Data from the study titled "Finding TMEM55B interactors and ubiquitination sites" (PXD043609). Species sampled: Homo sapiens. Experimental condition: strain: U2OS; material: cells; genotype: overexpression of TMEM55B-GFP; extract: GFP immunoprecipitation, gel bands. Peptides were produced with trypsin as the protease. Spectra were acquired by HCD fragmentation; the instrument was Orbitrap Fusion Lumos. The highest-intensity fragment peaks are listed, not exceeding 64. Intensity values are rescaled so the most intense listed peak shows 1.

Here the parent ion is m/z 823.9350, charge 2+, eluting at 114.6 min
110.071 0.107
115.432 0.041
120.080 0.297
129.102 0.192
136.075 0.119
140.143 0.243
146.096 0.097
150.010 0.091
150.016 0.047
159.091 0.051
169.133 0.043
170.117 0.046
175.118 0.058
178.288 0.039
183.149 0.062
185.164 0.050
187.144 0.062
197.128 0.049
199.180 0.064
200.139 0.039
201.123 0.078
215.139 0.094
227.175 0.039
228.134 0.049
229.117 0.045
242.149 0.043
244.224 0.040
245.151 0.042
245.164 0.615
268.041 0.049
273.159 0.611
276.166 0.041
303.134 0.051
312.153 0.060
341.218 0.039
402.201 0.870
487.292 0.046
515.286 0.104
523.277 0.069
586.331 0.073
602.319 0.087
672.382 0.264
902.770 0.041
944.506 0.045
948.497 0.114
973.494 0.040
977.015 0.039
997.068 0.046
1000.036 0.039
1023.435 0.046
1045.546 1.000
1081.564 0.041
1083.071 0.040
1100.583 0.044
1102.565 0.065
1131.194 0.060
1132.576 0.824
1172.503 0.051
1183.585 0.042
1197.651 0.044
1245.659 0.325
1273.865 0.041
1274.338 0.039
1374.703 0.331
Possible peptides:
* [Delta:H(2)C(2)]-VFEISPFEPWITR	80%
Measured neutral mass: 1645.855 Da
Matched peaks:
* 120.080 = imm F
* 159.091 = imm W
* 175.118 = y1
* 187.144 = IT-CO internal
* 197.128 = IT-H2O internal
* 201.123 = IS internal
* 215.139 = IT internal
* 245.164 = a2
* 273.159 = b2
* 276.166 = y2
* 402.201 = b3
* 487.292 = a4
* 515.286 = b4
* 523.277 = y8(2+)
* 602.319 = b5
* 672.382 = y5
* 948.497 = y7
* 1045.546 = y8
* 1132.576 = y9
* 1245.659 = y10
* 1374.703 = y11